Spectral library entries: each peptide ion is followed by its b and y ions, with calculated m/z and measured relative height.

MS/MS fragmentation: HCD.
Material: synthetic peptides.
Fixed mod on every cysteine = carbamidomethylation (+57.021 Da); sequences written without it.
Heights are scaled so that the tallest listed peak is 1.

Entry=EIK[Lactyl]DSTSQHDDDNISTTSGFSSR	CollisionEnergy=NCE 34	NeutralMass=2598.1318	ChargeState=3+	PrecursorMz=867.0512
# M/Z	Relative intensity	label
175.119	0.25	y(1)
349.183	0.09	y(3)
443.250	0.08	b(3)
496.251	0.07	y(4)
553.273	0.25	y(5)
640.305	0.37	y(6)
741.353	0.36	y(7)
819.853	0.07	y(15)^2
842.400	0.44	y(8)
929.432	1.00	y(9)
1042.516	0.12	y(10)
1386.613	0.08	y(13)
1501.640	0.15	y(14)
//

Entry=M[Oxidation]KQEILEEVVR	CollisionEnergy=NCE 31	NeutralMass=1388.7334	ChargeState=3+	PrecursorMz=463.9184
# M/Z	Relative intensity	label
175.119	0.40	y(1)
202.602	0.01	b(3)^2
267.123	0.06	b(4)^2
274.187	0.18	y(2)
276.138	0.12	b(2)
316.174	0.02	y(5)^2
323.665	0.05	b(5)^2
372.716	0.02	y(6)^2
373.256	0.27	y(3)
404.196	0.07	b(3)
444.728	0.02	b(7)^2
502.298	0.70	y(4)
533.239	0.46	b(4)
621.856	0.01	y(10)^2
631.341	1.00	y(5)
646.323	0.57	b(5)
744.425	0.46	y(6)
759.407	0.08	b(6)
857.509	0.01	y(7)
888.450	0.02	b(7)
1017.492	0.01	b(8)
//

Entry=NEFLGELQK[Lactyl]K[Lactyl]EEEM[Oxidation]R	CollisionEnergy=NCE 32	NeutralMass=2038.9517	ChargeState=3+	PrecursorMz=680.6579
# M/Z	Relative intensity	label
175.119	0.49	y(1)
244.093	1.00	b(2)
322.154	0.28	y(2)
391.161	0.89	b(3)
451.197	0.32	y(3)
455.203	0.08	y(6)^2
504.245	0.19	b(4)
555.261	0.23	y(7)^2
561.267	0.11	b(5)
566.288	0.04	b(9)^2
580.240	0.62	y(4)
619.290	0.27	y(8)^2
666.346	0.03	b(10)^2
675.832	0.07	y(9)^2
690.309	0.18	b(6)
709.282	0.72	y(5)
740.353	0.04	y(10)^2
768.864	0.02	y(11)^2
795.388	0.03	b(12)^2
803.393	0.08	b(7)
825.406	0.03	y(12)^2
898.940	0.04	y(13)^2
909.398	0.79	y(6)
931.452	0.12	b(8)
1109.514	0.41	y(7)
1131.568	0.06	b(9)
1237.573	0.10	y(8)
1331.684	0.01	b(10)
1350.657	0.01	y(9)
1536.721	0.03	y(11)
//

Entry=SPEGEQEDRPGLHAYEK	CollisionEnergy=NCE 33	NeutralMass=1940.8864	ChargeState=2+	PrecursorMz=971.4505
# M/Z	Relative intensity	label
147.113	0.42	y(1)
185.092	0.45	b(2)
276.155	0.30	y(2)
314.135	0.26	b(3)
371.156	0.10	b(4)
439.219	0.79	y(3)
500.199	0.29	b(5)
510.256	0.77	y(4)
628.257	0.08	b(6)
647.315	0.39	y(5)
716.826	1.00	b(13)^2
721.855	0.11	y(12)^2
752.345	0.85	b(14)^2
757.300	0.13	b(7)
786.376	0.06	y(13)^2
814.887	0.48	y(14)^2
833.876	0.55	b(15)^2
872.327	0.26	b(8)
879.408	0.23	y(15)^2
898.398	0.57	b(16)^2
914.473	0.45	y(8)
927.935	0.34	y(16)^2
1028.428	0.50	b(9)
1070.574	0.63	y(9)
1182.502	0.14	b(11)
1185.601	0.28	y(10)
1295.586	0.52	b(12)
1314.644	0.35	y(11)
1432.645	0.47	b(13)
1442.702	0.27	y(12)
1503.682	0.28	b(14)
1571.745	0.07	y(13)
1628.766	0.34	y(14)
1666.746	0.07	b(15)
1757.809	0.14	y(15)
//

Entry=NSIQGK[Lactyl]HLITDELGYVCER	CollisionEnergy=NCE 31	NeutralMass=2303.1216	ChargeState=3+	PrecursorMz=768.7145
# M/Z	Relative intensity	label
175.119	1.00	y(1)
202.082	0.51	b(2)
304.162	0.23	y(2)
315.166	0.31	b(3)
392.176	0.06	y(6)^2
419.214	0.02	b(7)^2
443.225	0.22	b(4)
475.756	0.14	b(8)^2
532.298	0.02	b(9)^2
563.261	0.05	y(4)
570.753	0.03	y(9)^2
582.822	0.03	b(10)^2
640.336	0.10	b(11)^2
704.857	0.15	b(12)^2
761.399	0.19	b(13)^2
783.345	0.43	y(6)
837.421	0.66	b(7)
896.429	0.17	y(7)
950.505	0.32	b(8)
1063.589	0.17	b(9)
1279.664	0.04	b(11)
1354.631	0.02	y(11)
1408.707	0.03	b(12)
1578.812	0.01	b(14)
//

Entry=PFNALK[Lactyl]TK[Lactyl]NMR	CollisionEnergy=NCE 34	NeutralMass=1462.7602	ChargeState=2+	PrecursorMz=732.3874
# M/Z	Relative intensity	label
175.119	0.21	y(1)
245.128	0.39	b(2)
306.159	0.06	y(2)
359.171	0.49	b(3)
420.202	0.09	y(3)
430.208	0.31	b(4)
461.245	0.01	y(6)^2
517.787	0.01	y(7)^2
543.293	0.06	b(5)
620.318	0.14	y(4)
721.366	0.59	y(5)
743.409	0.03	b(6)
921.482	0.95	y(6)
1034.566	0.62	y(7)
1044.572	0.04	b(8)
1105.603	0.67	y(8)
1219.646	1.00	y(9)
1366.715	0.34	y(10)
//

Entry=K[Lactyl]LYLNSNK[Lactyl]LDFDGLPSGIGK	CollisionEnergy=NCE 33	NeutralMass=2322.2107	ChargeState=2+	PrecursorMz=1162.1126
# M/Z	Relative intensity	label
147.113	0.04	y(1)
204.134	0.16	y(2)
314.207	0.37	b(2)
317.218	0.06	y(3)
374.240	0.12	y(4)
461.272	0.08	y(5)
477.271	0.53	b(3)
558.325	1.00	y(6)
590.355	0.04	b(4)
671.409	0.05	y(7)
704.398	0.04	b(5)
728.430	0.20	y(8)
843.457	0.10	y(9)
905.473	0.04	b(7)
990.525	0.09	y(10)
1105.552	0.15	y(11)
1218.636	0.14	y(12)
1418.753	0.04	y(13)
1532.796	0.06	y(14)
1619.828	0.05	y(15)
1733.870	0.06	y(16)
//

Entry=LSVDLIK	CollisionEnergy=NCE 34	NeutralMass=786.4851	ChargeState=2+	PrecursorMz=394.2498
# M/Z	Relative intensity	label
147.113	0.55	y(1)
201.123	0.58	b(2)
260.197	0.62	y(2)
300.192	0.07	b(3)
373.281	0.29	y(3)
415.219	0.74	b(4)
488.308	0.42	y(4)
587.376	0.37	y(5)
674.408	1.00	y(6)
//

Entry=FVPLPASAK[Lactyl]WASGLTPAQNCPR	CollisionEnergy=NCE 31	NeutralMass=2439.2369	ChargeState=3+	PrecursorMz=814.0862
# M/Z	Relative intensity	label
175.119	0.12	y(1)
247.144	1.00	b(2)
272.172	0.71	y(2)
344.197	0.72	b(3)
432.202	0.01	y(3)
457.281	0.24	b(4)
492.282	0.06	b(9)^2
554.334	0.22	b(5)
585.321	0.02	b(10)^2
620.840	0.02	b(11)^2
664.356	0.01	b(12)^2
692.867	0.02	b(13)^2
712.403	0.05	b(7)
783.440	0.08	b(8)
799.932	0.03	b(15)^2
883.977	0.04	b(17)^2
948.007	0.01	b(18)^2
983.556	0.31	b(9)
1085.043	0.24	b(20)^2
1113.547	0.24	y(10)
1169.635	0.11	b(10)
1240.672	0.11	b(11)
1327.704	0.02	b(12)
1384.726	0.17	b(13)
1497.810	0.03	b(14)
1598.858	0.01	b(15)
//

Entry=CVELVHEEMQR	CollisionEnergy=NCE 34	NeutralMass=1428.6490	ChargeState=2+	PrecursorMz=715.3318
# M/Z	Relative intensity	label
175.119	0.32	y(1)
260.106	0.36	b(2)
303.178	0.17	y(2)
389.149	0.61	b(3)
415.185	0.21	y(6)^2
434.218	0.09	y(3)
464.719	0.05	y(7)^2
502.233	0.19	b(4)
521.261	0.04	y(8)^2
563.261	0.11	y(4)
585.782	0.07	y(9)^2
601.301	0.04	b(5)
635.316	0.04	y(10)^2
692.303	0.31	y(5)
738.360	0.03	b(6)
829.362	1.00	y(6)
867.403	0.03	b(7)
928.431	0.50	y(7)
996.445	0.03	b(8)
1041.515	0.29	y(8)
1170.557	0.46	y(9)
1269.626	0.03	y(10)
//

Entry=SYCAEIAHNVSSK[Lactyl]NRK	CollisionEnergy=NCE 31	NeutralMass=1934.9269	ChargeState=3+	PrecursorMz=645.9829
# M/Z	Relative intensity	label
147.113	1.00	y(1)
209.132	0.02	y(3)^2
251.103	0.21	b(2)
303.214	0.05	y(2)
482.170	0.01	b(4)
502.778	0.05	y(8)^2
523.722	0.08	b(9)^2
571.307	0.22	y(9)^2
606.826	0.20	y(10)^2
616.772	0.12	b(11)^2
617.373	0.01	y(4)
663.368	0.22	y(11)^2
704.405	0.15	y(5)
727.889	0.48	y(12)^2
763.408	0.37	y(13)^2
791.437	0.32	y(6)
795.334	0.04	b(7)
890.505	0.15	y(7)
1046.436	0.02	b(9)
1141.607	0.18	y(9)
1145.504	0.01	b(10)
1212.644	0.05	y(10)
//

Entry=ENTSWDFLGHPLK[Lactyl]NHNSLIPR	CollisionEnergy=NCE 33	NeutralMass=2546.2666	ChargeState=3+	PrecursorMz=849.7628
# M/Z	Relative intensity	label
175.119	0.61	y(1)
244.093	0.29	b(2)
272.172	0.41	y(2)
345.140	0.11	b(3)
575.820	0.14	y(9)^2
585.372	0.15	y(5)
680.888	0.55	y(11)^2
699.415	0.25	y(6)
749.418	0.10	y(12)^2
777.929	0.37	y(13)^2
834.471	0.23	y(14)^2
836.474	0.14	y(7)
908.005	0.15	y(15)^2
950.517	0.29	y(8)
965.518	0.32	y(16)^2
1025.474	0.25	b(17)^2
1058.558	0.27	y(17)^2
1102.074	0.21	y(18)^2
1150.633	0.11	y(9)
1360.770	1.00	y(11)
//